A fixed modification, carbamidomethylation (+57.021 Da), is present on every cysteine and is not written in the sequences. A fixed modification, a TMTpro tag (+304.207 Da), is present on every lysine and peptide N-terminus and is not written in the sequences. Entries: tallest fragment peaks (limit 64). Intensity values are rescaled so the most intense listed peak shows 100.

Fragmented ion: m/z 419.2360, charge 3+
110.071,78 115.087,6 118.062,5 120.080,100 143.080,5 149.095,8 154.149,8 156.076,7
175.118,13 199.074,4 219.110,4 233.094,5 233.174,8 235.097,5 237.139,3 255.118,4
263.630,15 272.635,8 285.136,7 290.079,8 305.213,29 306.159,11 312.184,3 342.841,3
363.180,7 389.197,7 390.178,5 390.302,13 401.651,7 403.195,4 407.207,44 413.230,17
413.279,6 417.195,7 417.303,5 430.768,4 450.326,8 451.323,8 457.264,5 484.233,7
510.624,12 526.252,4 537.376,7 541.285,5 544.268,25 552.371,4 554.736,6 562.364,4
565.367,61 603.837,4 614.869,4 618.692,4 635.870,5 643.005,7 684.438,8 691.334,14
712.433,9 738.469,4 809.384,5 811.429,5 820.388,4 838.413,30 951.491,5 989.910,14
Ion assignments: 110.071 imm(H), 120.080 imm(F), 175.118 y(1), 233.094 int. TM, 263.630 y(4)-H2O 2+, 272.635 y(4) 2+, 285.136 int. FH, 305.213 whole tag, 306.159 y(2), 389.197 y(3)-H2O, 390.178 y(3)-NH3, 390.302 a(1), 407.207 y(3), 413.230 parent-H2O 3+, 526.252 y(4)-H2O, 537.376 a(2), 541.285 b(6) 2+, 544.268 y(4), 565.367 b(2), 684.438 a(3), 691.334 y(5), 712.433 b(3), 820.388 y(6)-H2O, 838.413 y(6)
Putative peptide: LFFHTMR (prob. 99%)
PTMs: only the fixed ones
Formula: C53[13C]7H91N13[15N]2O12S
Bonds covered: 6 of 6
Organism: Homo sapiens
Specificity: one end was not made by the enzyme
Stretches of unproven order: none

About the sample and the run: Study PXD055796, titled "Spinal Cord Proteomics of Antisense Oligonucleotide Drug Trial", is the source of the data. The specimen is from Homo sapiens. Recorded for this sample: run type: fraction series; material: spinal cord tissue; extract: high-pH reversed-phase peptide fraction; fraction: 43. Peptides were produced with trypsin as the protease. Tandem mass spectra were obtained on Orbitrap Astral by means of HCD fragmentation.